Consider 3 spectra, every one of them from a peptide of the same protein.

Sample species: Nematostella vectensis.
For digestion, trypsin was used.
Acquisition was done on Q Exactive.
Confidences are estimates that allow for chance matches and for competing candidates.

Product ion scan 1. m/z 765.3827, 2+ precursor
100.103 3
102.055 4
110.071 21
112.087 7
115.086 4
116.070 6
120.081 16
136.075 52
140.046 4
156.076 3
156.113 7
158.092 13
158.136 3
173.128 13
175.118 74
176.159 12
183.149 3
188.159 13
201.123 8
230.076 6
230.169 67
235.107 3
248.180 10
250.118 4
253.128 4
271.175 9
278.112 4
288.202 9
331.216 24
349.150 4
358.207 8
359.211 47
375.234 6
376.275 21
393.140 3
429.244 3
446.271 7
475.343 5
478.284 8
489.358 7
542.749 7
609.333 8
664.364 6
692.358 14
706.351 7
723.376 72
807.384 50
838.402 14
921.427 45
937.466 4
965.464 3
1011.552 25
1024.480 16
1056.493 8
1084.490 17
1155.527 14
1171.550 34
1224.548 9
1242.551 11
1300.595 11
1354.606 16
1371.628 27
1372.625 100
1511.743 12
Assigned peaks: Imm-E 102.055 | Imm-R-NH3 112.087 | Imm-F 120.081 | Imm-Y 136.075 | y1-NH3 158.092 | int(SI-CO) 173.128 | y1 175.118 | int(SI) 201.123 | int(DN) 230.076 | cleaved tag 230.169 | int(YA) 235.107 | int(NY-CO) 250.118 | y2-NH3 271.175 | int(NY) 278.112 | y2 288.202 | a1 331.216 | int(NYA) 349.150 | y3-NH3 358.207 | b1 359.211 | y3 375.234 | int(DNY) 393.140 | y4-NH3 429.244 | y4 446.271 | a2 478.284 | y5 609.333 | a3 664.364 | b3 692.358 | y6-NH3 706.351 | y6 723.376 | b4 807.384 | y7 838.402 | b5 921.427 | y8 1024.480 | a6 1056.493 | b6 1084.490 | b7 1155.527 | y9 1171.550 | b8-H2O 1224.548 | b8 1242.551
Interpretation: (tmt)-EFWDNYASIR [99%]

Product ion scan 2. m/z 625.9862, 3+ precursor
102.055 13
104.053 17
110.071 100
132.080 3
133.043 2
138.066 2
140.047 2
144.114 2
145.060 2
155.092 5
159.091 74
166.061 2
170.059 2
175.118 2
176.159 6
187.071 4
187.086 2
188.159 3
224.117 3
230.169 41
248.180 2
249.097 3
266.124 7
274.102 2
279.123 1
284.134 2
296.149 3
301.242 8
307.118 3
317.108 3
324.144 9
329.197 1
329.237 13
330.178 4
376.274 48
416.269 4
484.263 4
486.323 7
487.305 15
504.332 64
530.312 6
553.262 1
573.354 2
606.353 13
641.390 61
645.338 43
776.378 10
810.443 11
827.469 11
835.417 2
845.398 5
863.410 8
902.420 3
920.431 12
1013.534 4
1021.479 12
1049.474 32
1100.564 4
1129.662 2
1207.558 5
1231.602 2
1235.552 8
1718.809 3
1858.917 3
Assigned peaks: Imm-E 102.055 | Imm-M 104.053 | Imm-H 110.071 | int(SG) 145.060 | Imm-W 159.091 | int(GE) 187.071 | cleaved tag 230.169 | int(HQ) 266.124 | int(SGE) 274.102 | int(WH-CO) 296.149 | a1 301.242 | int(SND) 317.108 | int(WH) 324.144 | b1 329.237 | y1 376.274 | b2 416.269 | y2-H2O 486.323 | y2-NH3 487.305 | y2 504.332 | b3 530.312 | y3 641.390 | b4 645.338 | b5 776.378 | y4-NH3 810.443 | y4 827.469 | a6 835.417 | b6-H2O 845.398 | b6 863.410 | b7-H2O 902.420 | b7 920.431 | y6 1013.534 | a8 1021.479 | b8 1049.474 | y7 1100.564 | a9 1207.558 | y8 1231.602 | b9 1235.552
Interpretation: (tmt)-VSNDMSGEWHQK(tmt) [99%]

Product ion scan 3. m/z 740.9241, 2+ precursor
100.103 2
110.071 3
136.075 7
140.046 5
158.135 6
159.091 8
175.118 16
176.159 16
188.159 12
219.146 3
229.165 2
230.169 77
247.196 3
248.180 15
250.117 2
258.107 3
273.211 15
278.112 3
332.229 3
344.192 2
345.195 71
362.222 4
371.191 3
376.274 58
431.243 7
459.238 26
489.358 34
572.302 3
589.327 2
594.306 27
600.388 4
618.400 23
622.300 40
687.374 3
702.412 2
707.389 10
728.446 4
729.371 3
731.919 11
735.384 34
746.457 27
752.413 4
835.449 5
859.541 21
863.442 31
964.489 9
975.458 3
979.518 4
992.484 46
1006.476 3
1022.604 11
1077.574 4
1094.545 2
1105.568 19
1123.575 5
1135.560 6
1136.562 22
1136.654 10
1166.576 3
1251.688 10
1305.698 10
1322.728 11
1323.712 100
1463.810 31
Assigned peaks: Imm-Y 136.075 | cleaved tag 230.169 | int(NY-CO) 250.117 | int(QE) 258.107 | int(NY) 278.112 | b1 345.195 | int(LQE) 371.191 | y1 376.274 | a2 431.243 | b2 459.238 | y2 489.358 | a3 594.306 | y3-H2O 600.388 | y3 618.400 | b3 622.300 | a4 707.389 | y4-H2O 728.446 | p-H2O^2 731.919 | b4 735.384 | y4 746.457 | a5 835.449 | y5 859.541 | b5 863.442 | a6 964.489 | b6-NH3 975.458 | b6 992.484 | y6 1022.604 | a7 1077.574 | b7 1105.568 | y7 1136.654
Interpretation: (tmt)-DNYLQEIK(tmt) [99%]

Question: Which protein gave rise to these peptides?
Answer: JmjC domain-containing protein (NEMVEDRAFT_v1g244906, A7SFI3).

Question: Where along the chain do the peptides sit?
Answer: EFWDNYASIR (53-62), DNYLQEIK (319-326), VSNDMSGEWHQK (484-495).

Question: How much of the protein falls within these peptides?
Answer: 6% coverage, from 30 of 526 residues.